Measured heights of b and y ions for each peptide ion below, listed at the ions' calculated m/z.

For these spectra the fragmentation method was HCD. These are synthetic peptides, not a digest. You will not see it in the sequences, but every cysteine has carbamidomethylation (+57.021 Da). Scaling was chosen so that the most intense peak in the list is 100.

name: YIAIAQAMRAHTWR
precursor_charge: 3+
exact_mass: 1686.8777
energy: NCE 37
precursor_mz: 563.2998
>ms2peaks
175.119;20 <y1>
277.155;17 <b2>
348.192;8 <b3>
361.198;4 <y2>
462.246;4 <y3>
479.245;1 <y7^2>
514.764;4 <y8^2>
578.793;6 <y9^2>
599.305;3 <y4>
614.312;23 <y10^2>
670.342;5 <y5>
670.854;19 <y11^2>
706.372;100 <y12^2>
762.914;11 <y13^2>
1028.521;1 <y8>

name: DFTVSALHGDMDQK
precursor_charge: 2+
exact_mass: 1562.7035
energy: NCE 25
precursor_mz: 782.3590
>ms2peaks
147.113;19 <y1>
263.103;18 <b2>
275.171;56 <y2>
364.150;40 <b3>
463.219;9 <b4>
507.737;7 <y9^2>
521.239;27 <y4>
522.243;6 <b10^2>
551.253;20 <y10^2>
600.788;24 <y11^2>
621.288;10 <b6>
651.311;56 <y12^2>
693.287;41 <y6>
724.846;23 <y13^2>
734.372;7 <b7>
830.346;72 <y7>
871.431;28 <b8>
943.430;31 <y8>
1014.467;28 <y9>
1043.479;19 <b10>
1101.499;100 <y10>
1174.520;10 <b11>
1200.568;18 <y11>
1289.547;89 <b12>
1301.615;17 <y12>

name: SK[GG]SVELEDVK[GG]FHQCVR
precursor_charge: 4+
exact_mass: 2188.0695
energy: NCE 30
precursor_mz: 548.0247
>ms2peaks
175.119;10 <y1>
274.187;3 <y2>
323.164;2 <b5^2>
330.177;11 <b2>
350.171;5 <y5^2>
379.706;2 <b6^2>
396.542;3 <y8^3>
417.209;13 <b3>
423.706;9 <y6^2>
434.218;14 <y3>
434.884;4 <y9^3>
515.593;3 <y11^3>
516.278;20 <b4>
544.775;47 <y7^2>
562.277;25 <y4>
594.309;39 <y8^2>
645.320;52 <b5>
651.822;100 <y9^2>
699.336;33 <y5>
701.353;5 <y15^3>
716.344;75 <y10^2>
758.404;21 <b6>
772.886;37 <y11^2>
837.407;18 <y12^2>
846.404;28 <y6>
887.447;3 <b7>
930.457;3 <y14^2>
1002.474;3 <b8>
1088.542;6 <y7>

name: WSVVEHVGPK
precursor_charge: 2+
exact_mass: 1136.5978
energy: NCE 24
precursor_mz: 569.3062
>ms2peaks
147.113;1 <y1>
244.166;6 <y2>
274.119;49 <b2>
301.187;19 <y3>
373.187;16 <b3>
383.216;4 <y7^2>
400.255;11 <y4>
432.751;47 <y8^2>
472.255;8 <b4>
476.267;30 <y9^2>
601.298;2 <b5>
666.357;48 <y6>
738.357;5 <b6>
765.425;100 <y7>
837.425;8 <b7>
864.494;86 <y8>
894.447;5 <b8>
951.526;62 <y9>

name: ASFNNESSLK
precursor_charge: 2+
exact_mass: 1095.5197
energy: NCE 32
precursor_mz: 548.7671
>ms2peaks
147.113;19 <y1>
159.076;21 <b2>
260.197;9 <y2>
347.229;13 <y3>
396.198;3 <y7^2>
420.188;2 <b4>
434.261;26 <y4>
469.733;21 <y8^2>
513.249;9 <y9^2>
563.304;17 <y5>
677.346;46 <y6>
791.389;100 <y7>
938.458;47 <y8>
1025.490;10 <y9>

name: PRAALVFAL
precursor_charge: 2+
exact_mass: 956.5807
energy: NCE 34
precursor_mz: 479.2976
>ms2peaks
132.102;32 <y1>
203.139;26 <y2>
254.161;3 <b2>
255.163;1 <b5^2>
304.698;3 <b6^2>
350.207;2 <y3>
396.235;3 <b4>
509.319;28 <b5>
608.388;100 <b6>
755.456;70 <b7>
826.493;25 <b8>

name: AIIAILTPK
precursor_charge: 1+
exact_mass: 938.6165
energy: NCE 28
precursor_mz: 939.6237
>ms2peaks
147.113;2 <y1>
185.128;6 <b2>
244.166;22 <y2>
298.213;27 <b3>
345.213;38 <y3>
369.250;99 <b4>
458.297;25 <y4>
482.334;100 <b5>
571.381;10 <y5>
595.418;50 <b6>
642.419;10 <y6>
696.465;54 <b7>
755.503;5 <y7>

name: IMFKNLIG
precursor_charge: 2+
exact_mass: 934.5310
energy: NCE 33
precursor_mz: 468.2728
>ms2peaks
189.123;25 <y2>
245.132;39 <b2>
392.200;10 <b3>
520.295;12 <b4>
544.345;20 <y5>
634.338;88 <b5>
691.414;35 <y6>
747.422;100 <b6>
822.454;15 <y7>